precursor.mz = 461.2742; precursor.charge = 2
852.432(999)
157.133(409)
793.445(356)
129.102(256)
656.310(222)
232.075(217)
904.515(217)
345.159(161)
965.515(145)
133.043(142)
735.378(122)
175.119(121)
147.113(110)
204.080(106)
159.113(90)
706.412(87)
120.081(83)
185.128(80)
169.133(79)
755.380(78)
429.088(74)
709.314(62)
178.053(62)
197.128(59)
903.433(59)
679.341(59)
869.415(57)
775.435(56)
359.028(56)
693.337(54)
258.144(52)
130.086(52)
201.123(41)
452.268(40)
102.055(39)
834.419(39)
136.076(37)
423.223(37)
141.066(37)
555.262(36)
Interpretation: KSGLLFEK
Reliability: 65%
Alternatives: KSGLIFEK (confidence 35%)
The sequence fits with Ile and with Leu.
Observed mass: 920.534 Da
Ion assignments for the leading candidate:
m/z 102.055: E immonium
m/z 120.081: F immonium
m/z 129.102: y1-H2O
m/z 130.086: y1-NH3
m/z 147.113: y1
m/z 258.144: y2-H2O
m/z 423.223: y3
m/z 452.268: p-H2O++
m/z 706.412: y6
m/z 775.435: b7
m/z 793.445: y7

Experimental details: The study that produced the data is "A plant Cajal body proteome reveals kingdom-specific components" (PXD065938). The material is from Nicotiana benthamiana. Conditions of this sample: material: leaf nuclear fractions and isolated Cajal bodies; extract: fluorescence-activated sorted nuclei and particles, crosslink reversed; method: label-free, Orbitrap Exploris 480, top20 HCD; pooled peak list. Digestion was done with trypsin. Peaks come from MaxQuant's processed lists, in which most multiply charged fragments are given as 1+.